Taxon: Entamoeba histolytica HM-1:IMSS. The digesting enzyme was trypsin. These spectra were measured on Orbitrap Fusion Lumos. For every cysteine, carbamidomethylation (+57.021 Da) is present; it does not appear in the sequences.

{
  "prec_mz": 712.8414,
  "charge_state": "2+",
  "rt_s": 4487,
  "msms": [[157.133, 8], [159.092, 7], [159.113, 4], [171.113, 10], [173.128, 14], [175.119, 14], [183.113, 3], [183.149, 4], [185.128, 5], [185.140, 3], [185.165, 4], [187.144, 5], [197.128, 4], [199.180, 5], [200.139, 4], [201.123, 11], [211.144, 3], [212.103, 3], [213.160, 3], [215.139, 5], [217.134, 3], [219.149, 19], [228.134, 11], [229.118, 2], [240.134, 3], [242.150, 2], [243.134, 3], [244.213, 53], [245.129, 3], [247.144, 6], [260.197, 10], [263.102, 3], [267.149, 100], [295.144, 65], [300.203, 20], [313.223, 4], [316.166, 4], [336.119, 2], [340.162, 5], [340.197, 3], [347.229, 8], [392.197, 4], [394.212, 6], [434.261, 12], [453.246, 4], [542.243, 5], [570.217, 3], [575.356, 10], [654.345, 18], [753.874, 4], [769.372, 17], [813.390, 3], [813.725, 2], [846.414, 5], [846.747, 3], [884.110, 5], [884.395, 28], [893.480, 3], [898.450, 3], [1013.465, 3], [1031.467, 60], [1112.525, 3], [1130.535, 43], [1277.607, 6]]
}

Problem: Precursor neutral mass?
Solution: 1423.668 Da, i.e. (m/z − 1.00728) × 2.

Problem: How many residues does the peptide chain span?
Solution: Number of residues: 12.

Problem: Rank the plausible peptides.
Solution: FFVFDDGYSSLK, probability 99%

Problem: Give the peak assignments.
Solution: 173.128 (SL-CO internal), 183.113 (SL-H2O internal), 201.123 (SL internal), 219.149 (FV-CO internal), 247.144 (FV internal), 260.197 (y2), 263.102 (FD internal), 267.149 (a2), 295.144 (b2), 336.119 (DGY internal), 347.229 (y3), 394.212 (b3), 434.261 (y4), 654.345 (y6), 769.372 (y7), 884.395 (y8), 1013.465 (y9-H2O), 1031.467 (y9), 1112.525 (y10-H2O), 1130.535 (y10), 1277.607 (y11)